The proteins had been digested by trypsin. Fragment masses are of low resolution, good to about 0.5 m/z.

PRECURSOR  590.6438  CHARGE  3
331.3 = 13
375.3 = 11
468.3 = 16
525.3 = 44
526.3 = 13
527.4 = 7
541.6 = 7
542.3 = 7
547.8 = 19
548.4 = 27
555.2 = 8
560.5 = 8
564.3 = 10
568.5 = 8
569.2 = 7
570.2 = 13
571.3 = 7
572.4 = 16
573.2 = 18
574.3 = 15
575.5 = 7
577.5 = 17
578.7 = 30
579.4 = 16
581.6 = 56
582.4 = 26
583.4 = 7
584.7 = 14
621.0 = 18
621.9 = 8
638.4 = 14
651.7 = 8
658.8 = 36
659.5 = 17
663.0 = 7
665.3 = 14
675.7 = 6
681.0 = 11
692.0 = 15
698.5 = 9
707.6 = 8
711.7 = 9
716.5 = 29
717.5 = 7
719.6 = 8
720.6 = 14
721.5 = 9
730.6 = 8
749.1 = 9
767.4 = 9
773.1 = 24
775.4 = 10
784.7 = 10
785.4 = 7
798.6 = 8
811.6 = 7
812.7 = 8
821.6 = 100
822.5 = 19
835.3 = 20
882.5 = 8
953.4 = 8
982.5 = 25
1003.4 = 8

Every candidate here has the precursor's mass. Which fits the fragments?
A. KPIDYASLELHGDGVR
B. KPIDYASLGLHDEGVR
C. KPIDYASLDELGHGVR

C, peptide KPIDYASLDELGHGVR. Matched b and y ions: 13 for A, 13 for B and 18 for C.

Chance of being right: 0.99
Identified fragments:
331.3	y3
468.3	y4
525.3	y5
526.3	y5 isotope
577.5	y11(2+)
584.7	p-H2O(3+)
638.4	y6
651.7	b12(2+)
658.8	y12(2+)
716.5	y13(2+)
720.6	b13(2+)
749.1	b14(2+)
767.4	y7
773.1	y14(2+)
775.4	b7
798.6	b15(2+)
821.6	y15(2+)
882.5	y8
1003.4	b9